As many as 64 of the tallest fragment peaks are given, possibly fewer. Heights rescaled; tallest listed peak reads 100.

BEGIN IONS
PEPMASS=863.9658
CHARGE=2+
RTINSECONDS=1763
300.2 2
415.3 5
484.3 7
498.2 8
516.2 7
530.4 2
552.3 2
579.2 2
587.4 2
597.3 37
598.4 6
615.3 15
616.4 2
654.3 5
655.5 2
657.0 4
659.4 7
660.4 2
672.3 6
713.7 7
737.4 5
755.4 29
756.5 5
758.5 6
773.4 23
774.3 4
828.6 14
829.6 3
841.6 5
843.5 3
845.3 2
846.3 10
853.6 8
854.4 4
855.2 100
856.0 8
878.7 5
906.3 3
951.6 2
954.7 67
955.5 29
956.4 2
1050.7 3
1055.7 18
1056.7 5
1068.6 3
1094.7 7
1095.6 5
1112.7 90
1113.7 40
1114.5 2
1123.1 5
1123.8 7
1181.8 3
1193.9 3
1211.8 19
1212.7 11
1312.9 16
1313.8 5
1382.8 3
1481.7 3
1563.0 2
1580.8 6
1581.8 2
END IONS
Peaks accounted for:
y5: 530.4
y6: 659.4
y7: 758.5
y9: 954.7
y10: 1055.7
y11: 1112.7
y12: 1211.8
y13: 1312.9
y13^2+: 657.0
y14^2+: 713.7
b4: 415.3
b5: 516.2
b6: 615.3
b7: 672.3
b8: 773.4
b11: 1068.6
b14: 1382.8
b15: 1481.7
b16: 1580.8
y11-H2O: 1094.7
b5-H2O: 498.2
b6-H2O: 597.3
b7-H2O: 654.3
b8-H2O: 755.4
b10-H2O: 951.6
b11-H2O: 1050.7
b16-H2O: 1563.0
a6: 587.4
precursor-H2O^2+: 855.2
b6-H2O isotope: 598.4
b6 isotope: 616.4
y6 isotope: 660.4
b8-H2O isotope: 756.5
b8 isotope: 774.3
y9 isotope: 955.5
y10 isotope: 1056.7
y11 isotope: 1113.7
y12 isotope: 1212.7
y13 isotope: 1313.8
b16 isotope: 1581.8
Possible sequences: {"DGELTVGTPVVENAVVK": "99%"}
Monoisotopic mass: 1725.9149 Da
Share of listed intensity explained: 84%
Protein match: Large ribosomal subunit protein bL21 (rplU, A0AAC9QWN6)
Position in protein: 45-61
Species: Eubacterium limosum
Measured neutral mass: 1725.917 Da
Order not shown by the fragments: D1-E3, P9-V10, N13-A14

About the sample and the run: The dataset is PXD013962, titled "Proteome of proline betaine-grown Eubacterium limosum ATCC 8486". The origin of the sample is Eubacterium limosum. Recorded for this sample: strain: ATCC 8486; material: cells; medium: defined medium with 50 mM proline betaine; treatment: growth substrate proline betaine. Protein cleavage by trypsin. Data were collected on Orbitrap Fusion. Fragment tolerance: 0.5 m/z.